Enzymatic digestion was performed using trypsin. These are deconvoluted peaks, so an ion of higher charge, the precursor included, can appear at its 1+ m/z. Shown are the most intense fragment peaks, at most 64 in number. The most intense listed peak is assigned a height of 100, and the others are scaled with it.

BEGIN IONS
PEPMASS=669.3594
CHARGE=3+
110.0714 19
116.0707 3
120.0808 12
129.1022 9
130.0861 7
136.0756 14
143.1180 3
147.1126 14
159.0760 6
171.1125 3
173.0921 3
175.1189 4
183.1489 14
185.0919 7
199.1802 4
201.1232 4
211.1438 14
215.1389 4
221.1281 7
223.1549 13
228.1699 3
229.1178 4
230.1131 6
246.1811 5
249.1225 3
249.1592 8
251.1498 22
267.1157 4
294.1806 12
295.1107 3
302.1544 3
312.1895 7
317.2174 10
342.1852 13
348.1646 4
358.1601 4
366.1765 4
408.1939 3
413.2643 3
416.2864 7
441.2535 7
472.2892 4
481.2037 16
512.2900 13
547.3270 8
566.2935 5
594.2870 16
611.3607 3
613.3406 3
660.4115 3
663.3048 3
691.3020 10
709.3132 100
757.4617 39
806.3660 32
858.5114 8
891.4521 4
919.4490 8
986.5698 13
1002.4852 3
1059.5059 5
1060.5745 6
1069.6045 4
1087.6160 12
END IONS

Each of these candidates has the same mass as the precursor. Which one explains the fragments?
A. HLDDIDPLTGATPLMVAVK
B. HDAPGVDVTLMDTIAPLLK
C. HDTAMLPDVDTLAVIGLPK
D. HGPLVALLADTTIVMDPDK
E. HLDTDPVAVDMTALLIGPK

A
In terms of matched b and y ions, the counts are 17 for A, 1 for B, 1 for C, 1 for D and 4 for E.

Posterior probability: 99%
Identified fragments:
mz,ion
147.11,y1
246.18,y2
317.22,y3
416.29,y4
547.33,y5
660.41,y6
757.46,y7
858.51,y8
986.57,y10
1087.62,y11
251.15,b2
366.18,b3
481.20,b4
594.29,b5
709.31,b6
806.37,b7
919.45,b8
129.10,y1-H2O
130.09,y1-NH3
228.17,y2-H2O
1069.60,y11-H2O
348.16,b3-H2O
691.30,b6-H2O
1002.49,b9-H2O
1059.51,b10-H2O
223.15,a2
566.29,a5
891.45,a8
143.12,internal VA-CO
159.08,internal TG
171.11,internal VA
173.09,internal AT
183.15,internal PL-CO
201.12,internal LD-CO
211.14,internal PL
215.14,internal LT
229.12,internal LD
230.11,internal TGA
294.18,internal PLT-H2O
302.15,internal MVA
312.19,internal PLT
342.19,internal PLM
441.25,internal PLMV
512.29,internal PLMVA
611.36,internal PLMVAV
110.07,immonium H